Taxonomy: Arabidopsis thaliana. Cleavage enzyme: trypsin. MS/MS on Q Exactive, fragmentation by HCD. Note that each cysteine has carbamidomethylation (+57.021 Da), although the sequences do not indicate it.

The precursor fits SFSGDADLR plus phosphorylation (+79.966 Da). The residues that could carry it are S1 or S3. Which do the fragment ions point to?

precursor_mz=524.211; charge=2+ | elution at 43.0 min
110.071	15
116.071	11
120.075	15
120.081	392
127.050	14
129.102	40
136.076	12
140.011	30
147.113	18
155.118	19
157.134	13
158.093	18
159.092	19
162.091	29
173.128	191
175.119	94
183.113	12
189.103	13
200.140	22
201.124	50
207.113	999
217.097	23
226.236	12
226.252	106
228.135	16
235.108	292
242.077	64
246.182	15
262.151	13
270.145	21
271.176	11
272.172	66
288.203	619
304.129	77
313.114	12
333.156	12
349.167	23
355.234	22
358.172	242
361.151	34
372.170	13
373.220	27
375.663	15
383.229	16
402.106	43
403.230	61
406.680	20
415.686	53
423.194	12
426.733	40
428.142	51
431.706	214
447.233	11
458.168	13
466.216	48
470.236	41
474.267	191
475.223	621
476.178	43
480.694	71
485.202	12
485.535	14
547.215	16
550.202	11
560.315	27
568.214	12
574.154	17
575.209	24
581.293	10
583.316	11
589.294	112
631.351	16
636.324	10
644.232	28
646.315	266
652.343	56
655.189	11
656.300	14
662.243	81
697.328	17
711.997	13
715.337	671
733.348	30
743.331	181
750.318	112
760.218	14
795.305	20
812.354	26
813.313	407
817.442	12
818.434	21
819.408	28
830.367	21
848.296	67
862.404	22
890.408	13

The peptide is SFS(ph)GDADLR; the site is S3. b2 at 235.108, y8(2+) at 480.694 and y7 at 813.313 can be explained by S3 but not by S1.

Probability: 0.99
Annotation:
m/z 120.081: imm. F
m/z 158.093: y1-NH3
m/z 175.119: y1
m/z 207.113: a2
m/z 217.097: b2-H2O
m/z 235.108: b2
m/z 271.176: y2-NH3
m/z 288.203: y2
m/z 304.129: b3-H3PO4
m/z 358.172: y7-H3PO4(2+)
m/z 361.151: b4-H3PO4
m/z 402.106: b3
m/z 403.230: y3
m/z 431.706: y8-H3PO4(2+)
m/z 474.267: y4
m/z 475.223: parent-H3PO4(2+)
m/z 476.178: b5-H3PO4
m/z 480.694: y8(2+)
m/z 547.215: b6-H3PO4
m/z 574.154: b5
m/z 589.294: y5
m/z 646.315: y6
m/z 662.243: b7-H3PO4
m/z 715.337: y7-H3PO4
m/z 760.218: b7
m/z 795.305: y7-H2O
m/z 813.313: y7
m/z 862.404: y8-H3PO4